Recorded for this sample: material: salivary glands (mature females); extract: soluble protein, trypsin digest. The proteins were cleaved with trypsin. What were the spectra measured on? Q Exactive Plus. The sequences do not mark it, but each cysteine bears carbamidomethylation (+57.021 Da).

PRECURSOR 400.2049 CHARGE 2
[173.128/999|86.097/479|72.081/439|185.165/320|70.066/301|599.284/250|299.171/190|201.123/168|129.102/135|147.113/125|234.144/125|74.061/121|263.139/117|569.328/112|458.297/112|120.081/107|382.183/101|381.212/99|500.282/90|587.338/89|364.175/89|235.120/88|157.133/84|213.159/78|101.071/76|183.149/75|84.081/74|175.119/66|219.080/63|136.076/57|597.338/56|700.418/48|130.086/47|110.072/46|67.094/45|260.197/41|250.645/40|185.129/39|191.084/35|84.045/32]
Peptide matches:
- TVSMFSK (85%)
- none of these (15%)
Modifications: none
Calculated monoisotopic mass: 798.3946 Da
Intensity explained: 49%
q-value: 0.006
Precursor neutral mass: 798.395 Da
Order not shown by the fragments: T1-V2, S3-M4
Assignments: 147.113 (y1), 234.144 (y2), 381.212 (y3), 599.284 (y5), 201.123 (b2), 129.102 (y1-H2O), 130.086 (y1-NH3), 74.061 (a1), 173.128 (a2), 191.084 (internal SM-CO), 219.080 (internal SM), 72.081 (immonium V), 84.081 (immonium K-NH3), 120.081 (immonium F)